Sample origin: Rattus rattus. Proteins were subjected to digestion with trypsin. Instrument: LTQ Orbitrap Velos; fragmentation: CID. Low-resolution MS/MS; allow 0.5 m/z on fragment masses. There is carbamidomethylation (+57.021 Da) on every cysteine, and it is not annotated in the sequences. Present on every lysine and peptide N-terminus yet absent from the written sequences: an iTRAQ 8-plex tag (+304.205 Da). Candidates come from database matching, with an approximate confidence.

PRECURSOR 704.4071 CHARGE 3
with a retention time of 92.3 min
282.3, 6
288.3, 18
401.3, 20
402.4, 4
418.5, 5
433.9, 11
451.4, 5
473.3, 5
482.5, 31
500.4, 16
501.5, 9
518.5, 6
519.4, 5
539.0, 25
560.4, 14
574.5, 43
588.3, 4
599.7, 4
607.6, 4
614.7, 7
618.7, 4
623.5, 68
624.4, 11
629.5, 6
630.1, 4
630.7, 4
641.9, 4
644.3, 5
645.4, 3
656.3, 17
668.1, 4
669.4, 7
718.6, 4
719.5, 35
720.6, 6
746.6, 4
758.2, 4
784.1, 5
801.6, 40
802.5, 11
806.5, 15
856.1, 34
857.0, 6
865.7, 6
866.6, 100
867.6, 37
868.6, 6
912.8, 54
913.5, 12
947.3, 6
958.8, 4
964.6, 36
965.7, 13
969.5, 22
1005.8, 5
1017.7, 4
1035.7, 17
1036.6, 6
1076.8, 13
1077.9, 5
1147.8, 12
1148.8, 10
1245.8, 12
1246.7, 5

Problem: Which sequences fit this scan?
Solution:
1. LTSLFPIAYDGEVLLR - very high, 99%

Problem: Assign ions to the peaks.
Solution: 288.3 -> y2 | 401.3 -> y3 | 402.4 -> y3 iso1 | 418.5 -> b1 | 433.9 -> b5^2 | 482.5 -> y4-H2O or b6^2 | 500.4 -> y4 | 518.5 -> y9^2 | 539.0 -> b7^2 | 574.5 -> b8^2 | 623.5 -> y11^2 | 629.5 -> y5 | 656.3 -> b9^2 | 719.5 -> b4 | 720.6 -> b4 iso1 | 801.6 -> y7 | 802.5 -> y7 iso1 | 806.5 -> b12^2 | 856.1 -> b13^2 | 866.6 -> b5 | 867.6 -> b5 iso1 | 912.8 -> b14^2 | 964.6 -> y8 | 965.7 -> y8 iso1 | 969.5 -> b15^2 | 1035.7 -> y9 | 1036.6 -> y9 iso1 | 1076.8 -> b7 | 1077.9 -> b7 iso1 | 1147.8 -> b8 | 1245.8 -> y11 | 1246.7 -> y11 iso1

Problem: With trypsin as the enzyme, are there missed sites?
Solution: Missed sites: 0.

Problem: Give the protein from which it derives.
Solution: RCR-type E3 ubiquitin transferase (Mycbp2, A0A8I6A2N3, Rattus norvegicus), residues 1715 to 1730 (not unique: other genes encoding it, 1).

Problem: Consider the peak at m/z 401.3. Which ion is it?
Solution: Peak at m/z 401.3, assigned y3: the last 3 residues (LLR), charge 1+.